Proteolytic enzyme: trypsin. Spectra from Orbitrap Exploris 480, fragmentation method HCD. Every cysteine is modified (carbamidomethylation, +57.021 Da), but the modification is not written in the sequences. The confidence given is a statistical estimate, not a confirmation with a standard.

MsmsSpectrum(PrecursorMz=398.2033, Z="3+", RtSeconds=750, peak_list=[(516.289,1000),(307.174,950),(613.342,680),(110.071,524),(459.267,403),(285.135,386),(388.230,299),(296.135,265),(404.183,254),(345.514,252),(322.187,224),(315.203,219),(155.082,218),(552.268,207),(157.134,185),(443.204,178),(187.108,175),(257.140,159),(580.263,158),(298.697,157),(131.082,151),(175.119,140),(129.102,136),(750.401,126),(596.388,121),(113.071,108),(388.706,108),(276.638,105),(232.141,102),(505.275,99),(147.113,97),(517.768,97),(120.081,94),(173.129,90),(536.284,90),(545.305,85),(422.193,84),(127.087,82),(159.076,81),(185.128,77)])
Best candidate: GTHFHPGAGVGR
Estimated probability: 99%
PTMs: none; Monoisotopic mass: 1191.5897 Da; Precursor error: -1.4 ppm; Intensity explained: 74%; Bonds covered: 9 of 11; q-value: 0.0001; Neutral mass: 1191.588 Da; Order not shown by the fragments: G1-T2, G9-V10
Fragment matches: 516.289 [y6], 307.174 [y7(2+)], 613.342 [y7], 110.071 [immonium H], 459.267 [y5], 285.135 [int HF], 388.230 [y4], 296.135 [b3], 345.514 [y10(3+)], 155.082 [int PG], 552.268 [a5], 443.204 [b4], 257.140 [int HF-CO], 580.263 [b5], 131.082 [a2], 175.119 [y1], 750.401 [y8], 232.141 [y2], 517.768 [y10(2+)], 120.081 [immonium F], 422.193 [int HFH], 127.087 [int PG-CO], 159.076 [b2]